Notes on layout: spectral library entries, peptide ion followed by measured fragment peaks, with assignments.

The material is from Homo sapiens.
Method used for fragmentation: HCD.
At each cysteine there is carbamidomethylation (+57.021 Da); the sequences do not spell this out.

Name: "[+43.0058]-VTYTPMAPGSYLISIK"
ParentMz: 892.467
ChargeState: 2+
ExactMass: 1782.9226
mass_to_charge: [129.102, 136.075, 143.081, 147.112, 159.091, 175.118, 183.112, 201.105, 226.118, 228.133, 229.099, 237.122, 244.128, 265.117, 300.137, 314.170, 347.229, 348.155, 355.159, 366.164, 389.180, 407.190, 466.228, 490.222, 508.239, 631.347, 638.853, 718.414, 723.325, 801.415, 854.367, 900.491, 973.536, 974.544, 977.564, 1017.422, 1048.602, 1131.476, 1244.560, 1276.693]
RelativeIntensity: [25, 67, 26, 24, 17, 14, 18, 13, 67, 62, 23, 32, 69, 51, 23, 15, 18, 18, 20, 63, 100, 55, 16, 15, 50, 13, 13, 22, 18, 18, 21, 14, 16, 18, 92, 13, 24, 24, 14, 58]
assignment: ["y1-H2O", "Imm-Y", "b1", "y1", null, null, null, "internal PM-CO", "b2-H2O", null, "internal PM", "internal TY-CO", "b2", "internal TY", "internal PMA", null, "y3", "internal TYT-H2O", null, "internal TYT", "b3-H2O", "b3", null, "b4-H2O", "b4", "internal PGSYLI", "y12^2", null, null, null, null, null, null, null, "y9", null, "y10", null, null, "y12"]
Confidence: near certain

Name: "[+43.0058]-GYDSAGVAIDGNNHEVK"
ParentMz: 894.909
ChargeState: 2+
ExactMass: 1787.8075
mass_to_charge: [129.102, 136.075, 147.112, 193.096, 228.133, 246.180, 264.097, 279.095, 331.124, 336.117, 348.118, 366.128, 379.123, 405.138, 448.142, 466.153, 494.186, 512.280, 519.181, 537.192, 576.199, 577.190, 594.212, 626.813, 693.284, 705.842, 764.324, 797.387, 851.366, 873.903, 879.393, 886.399, 912.412, 950.432, 1025.497, 1079.509, 1096.532, 1195.601, 1252.623, 1323.664]
RelativeIntensity: [19, 41, 16, 10, 9, 9, 18, 18, 10, 17, 15, 9, 32, 8, 47, 33, 9, 9, 54, 24, 13, 10, 82, 11, 21, 10, 10, 50, 9, 10, 8, 10, 54, 13, 46, 17, 100, 14, 39, 11]
assignment: ["y1-H2O", "Imm-Y", "y1", null, "internal AGV", "y2", "b2", "internal YD", "internal DSAG", null, "internal YDS-H2O", "internal YDS", "b3", null, "b4-H2O", "b4", null, "y4", "b5-H2O", "b5", "b6-H2O", null, "b6", "y12^2", "b7", "y14^2", "b8", "y7", null, null, null, "precursor-NH3^2", "y8", null, "y9", "y10-NH3", "y10", "y11", "y12", "y13"]
Confidence: near certain

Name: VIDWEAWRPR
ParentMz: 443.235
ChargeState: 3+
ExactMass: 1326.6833
mass_to_charge: [110.071, 112.087, 120.081, 129.102, 130.065, 132.080, 133.086, 143.045, 159.091, 170.060, 175.119, 185.165, 187.087, 213.160, 255.144, 272.171, 274.118, 284.103, 302.113, 316.129, 343.197, 407.719, 411.244, 431.154, 483.734, 492.244, 500.758, 502.192, 549.761, 558.272, 597.325, 614.352, 614.814, 668.362, 685.387, 754.396, 797.407, 814.431, 844.372, 959.430]
RelativeIntensity: [7, 4, 7, 3, 8, 6, 4, 7, 18, 2, 11, 75, 4, 9, 3, 14, 21, 5, 14, 4, 20, 6, 4, 5, 5, 5, 98, 3, 6, 100, 8, 4, 37, 14, 8, 3, 13, 5, 4, 4]
assignment: [null, "Imm-R-NH3", null, null, null, null, null, null, "Imm-W", null, "y1", "a2", null, "b2", "y2-NH3", "y2", "internal DW-CO", null, "internal DW", "internal WE", "y5^2", "y6^2", "y3-NH3", "internal DWE", null, "y7-NH3^2", "y7^2", "internal DWEA", "y8-NH3^2", "y8^2", "y4-NH3", "y4", "y9^2", "y5-NH3", "y5", null, "y6-NH3", "y6", null, null]
Confidence: near certain

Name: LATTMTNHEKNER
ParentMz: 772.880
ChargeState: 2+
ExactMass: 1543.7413
mass_to_charge: [127.039, 129.102, 145.050, 163.061, 175.119, 185.128, 204.086, 244.167, 369.213, 418.206, 522.218, 546.302, 579.774, 626.384, 630.297, 671.812, 672.302, 675.348, 680.814, 699.312, 707.338, 708.349, 716.332, 723.862, 746.663, 747.383, 750.860, 752.983, 754.864, 755.364, 756.357, 763.871, 764.366, 812.407, 926.440, 990.526, 1027.488, 1158.528, 1259.578, 1360.640]
RelativeIntensity: [6, 32, 6, 6, 35, 20, 6, 7, 6, 9, 6, 17, 8, 7, 24, 18, 7, 19, 62, 6, 5, 23, 21, 51, 6, 5, 7, 6, 10, 27, 7, 51, 100, 20, 22, 9, 38, 9, 9, 6]
assignment: [null, null, null, null, "y1", "b2", null, null, "b4-H2O", "y3", null, "y4", "y9^2", null, "y10^2", "y11-H2O^2", "y11-NH3^2", "y5", "y11^2", null, "y12-H2O^2", null, "y12^2", null, null, null, null, null, null, null, null, "precursor-H2O^2", "precursor-NH3^2", "y6", "y7", null, "y8", "y9", "y10", "y11"]
Confidence: near certain